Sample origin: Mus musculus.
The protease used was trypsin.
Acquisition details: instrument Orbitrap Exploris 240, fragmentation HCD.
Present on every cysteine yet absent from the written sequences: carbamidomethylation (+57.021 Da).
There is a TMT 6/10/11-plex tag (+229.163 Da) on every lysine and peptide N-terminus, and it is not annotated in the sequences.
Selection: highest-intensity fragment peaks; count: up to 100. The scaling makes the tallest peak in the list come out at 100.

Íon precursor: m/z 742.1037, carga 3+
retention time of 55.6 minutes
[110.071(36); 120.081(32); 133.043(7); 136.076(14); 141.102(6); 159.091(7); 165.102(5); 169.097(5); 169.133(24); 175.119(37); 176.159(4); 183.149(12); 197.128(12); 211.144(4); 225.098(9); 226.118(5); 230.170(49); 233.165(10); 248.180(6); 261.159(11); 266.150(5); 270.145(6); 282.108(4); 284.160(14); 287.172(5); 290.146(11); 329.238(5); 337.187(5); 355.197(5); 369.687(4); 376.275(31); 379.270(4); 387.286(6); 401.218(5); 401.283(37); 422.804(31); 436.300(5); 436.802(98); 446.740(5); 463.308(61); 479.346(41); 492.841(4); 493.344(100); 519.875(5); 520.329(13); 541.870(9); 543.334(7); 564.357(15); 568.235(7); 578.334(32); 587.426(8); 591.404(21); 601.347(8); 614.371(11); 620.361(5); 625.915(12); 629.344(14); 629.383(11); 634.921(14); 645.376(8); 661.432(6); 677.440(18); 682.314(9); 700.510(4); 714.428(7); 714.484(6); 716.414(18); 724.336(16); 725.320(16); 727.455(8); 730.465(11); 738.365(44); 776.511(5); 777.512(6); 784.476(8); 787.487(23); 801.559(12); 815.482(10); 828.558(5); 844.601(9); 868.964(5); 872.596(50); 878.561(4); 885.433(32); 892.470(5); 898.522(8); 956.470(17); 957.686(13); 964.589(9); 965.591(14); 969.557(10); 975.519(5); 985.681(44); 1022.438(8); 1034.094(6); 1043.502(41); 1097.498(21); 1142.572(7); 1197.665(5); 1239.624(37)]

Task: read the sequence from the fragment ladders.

From precursor m/z 742.1037 and charge 3+, the neutral mass comes to 2223.289 Da.

From a start of water plus a proton (19.018), the y ions read from the C-terminal end:
y1 376.275: +357.257 = K(+229.16)
y2 463.308: +87.033 = S
y3 578.334: +115.026 = D
y4 738.365: +160.031 = C(+57.02)
y5 885.433: +147.068 = F
y6 956.470: +71.037 = A
y7 1043.502: +87.032 = S
y8 1142.572: +99.070 = V
y9 1239.624: +97.052 = P
Last y ion to whole peptide (MH+): 984.67 = residues left unassigned

The b series goes from the N-terminus, and its starting value is a proton (1.007):
b1 587.426: +586.419 = K(+229.16) with the terminal +229.16
b2 700.510: +113.084 = L/I
b3 801.559: +101.049 = T
b4 872.596: +71.037 = A
b5 985.681: +113.085 = L/I

matched_peptide = KLTAIPVSAFCDSK; calculated_mass = 2223.291 Da. The masses do not tell L from I, so that choice is not read from the ladders.

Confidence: 0.99
Fragment annotation:
  120.081 immonium F
  133.043 immonium C(cam)
  169.133 int PV-CO
  183.149 int IP-CO
  197.128 int PV
  211.144 int IP
  230.170 tag ion
  266.150 int PVS-H2O
  284.160 int PVS
  355.197 int PVSA
  369.687 y4²⁺
  376.275 y1
  401.283 b3²⁺
  436.802 b4²⁺
  463.308 y2
  493.344 b5²⁺
  541.870 b6²⁺
  578.334 y3
  587.426 b1
  591.404 b7²⁺
  625.915 b8-H2O²⁺
  634.921 b8²⁺
  661.432 b9-H2O²⁺
  700.510 b2
  738.365 y4
  801.559 b3
  815.482 b11-NH3²⁺
  844.601 a4
  872.596 b4
  885.433 y5
  956.470 y6
  957.686 a5
  985.681 b5
  1043.502 y7
  1142.572 y8
  1239.624 y9